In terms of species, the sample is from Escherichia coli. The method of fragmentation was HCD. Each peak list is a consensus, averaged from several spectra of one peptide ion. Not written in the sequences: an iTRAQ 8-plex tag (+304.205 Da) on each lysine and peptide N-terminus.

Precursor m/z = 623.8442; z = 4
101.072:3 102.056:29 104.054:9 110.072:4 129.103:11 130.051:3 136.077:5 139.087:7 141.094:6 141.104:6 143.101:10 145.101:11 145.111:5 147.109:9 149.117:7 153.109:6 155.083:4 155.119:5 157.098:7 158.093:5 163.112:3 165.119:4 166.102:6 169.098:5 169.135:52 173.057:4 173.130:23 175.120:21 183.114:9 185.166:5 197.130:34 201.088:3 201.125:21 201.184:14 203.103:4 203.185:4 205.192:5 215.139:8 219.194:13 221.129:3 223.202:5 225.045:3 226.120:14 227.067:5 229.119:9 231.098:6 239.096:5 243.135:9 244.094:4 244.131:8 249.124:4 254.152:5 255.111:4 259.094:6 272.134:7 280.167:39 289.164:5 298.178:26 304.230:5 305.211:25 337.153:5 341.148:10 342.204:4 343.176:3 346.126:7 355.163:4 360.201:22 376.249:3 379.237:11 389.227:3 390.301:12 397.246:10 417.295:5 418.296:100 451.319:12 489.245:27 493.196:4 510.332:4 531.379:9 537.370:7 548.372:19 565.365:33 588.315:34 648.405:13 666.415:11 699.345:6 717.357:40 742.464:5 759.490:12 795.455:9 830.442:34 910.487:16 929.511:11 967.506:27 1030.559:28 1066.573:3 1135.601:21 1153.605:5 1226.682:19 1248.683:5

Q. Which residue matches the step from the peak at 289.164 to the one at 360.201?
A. Between the peaks lies a gap of 71.037, matching alanine (A), for which the residue mass is 71.037.

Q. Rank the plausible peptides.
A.
1. IFTEDGVSIPVTVIEVEANR (very high)

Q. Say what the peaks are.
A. 102.056 [Imm-E] | 129.103 [internal GV-CO] | 157.098 [internal GV] | 158.093 [y1-NH3] | 169.135 [internal PV-CO] | 173.057 [internal DG] | 173.130 [internal SI-CO] | 175.120 [y1] | 183.114 [internal SI-H2O] | 197.130 [internal PV] | 201.088 [internal EA] | 201.125 [internal SI] | 203.103 [internal TE-CO] | 215.139 [internal IE-CO] | 221.129 [internal FT-CO] | 226.120 [internal GVS-H2O] | 229.119 [internal EV] | 231.098 [internal TE] | 243.135 [internal IE] | 244.131 [internal GVS] | 249.124 [internal FT] | 272.134 [y2-NH3] | 280.167 [internal SIP-H2O] | 289.164 [y2] | 298.178 [internal SIP] | 305.211 [tag ion] | 342.204 [internal VIE] | 343.176 [y3-NH3] | 346.126 [internal TED] | 360.201 [y3] | 390.301 [a1] | 397.246 [internal VSIP] | 418.296 [b1] | 489.245 [y4] | 493.196 [internal FTED] | 510.332 [internal PVTVI] | 537.370 [a2] | 565.365 [b2] | 588.315 [y5] | 648.405 [b3-H2O] | 666.415 [b3] | 699.345 [y6-H2O] | 717.357 [y6] | 795.455 [b4] | 830.442 [y7] | 910.487 [b5] | 929.511 [y8] | 967.506 [b6] | 1030.559 [y9] | 1066.573 [b7] | 1135.601 [b8-H2O] | 1153.605 [b8] | 1226.682 [y11] | 1248.683 [b9-H2O]

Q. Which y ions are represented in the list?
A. y1, y2, y3, y4, y5, y6, y7, y8, y9 and y11.

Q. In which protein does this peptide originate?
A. Large ribosomal subunit protein uL3 (rplC, P60438), residues 14 to 33.

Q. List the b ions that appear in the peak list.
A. b1, b2, b3, b4, b5, b6, b7 and b8.

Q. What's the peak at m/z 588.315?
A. m/z: 588.315 | Ion: y5 | Description: the last 5 residues (VEANR), charge 1+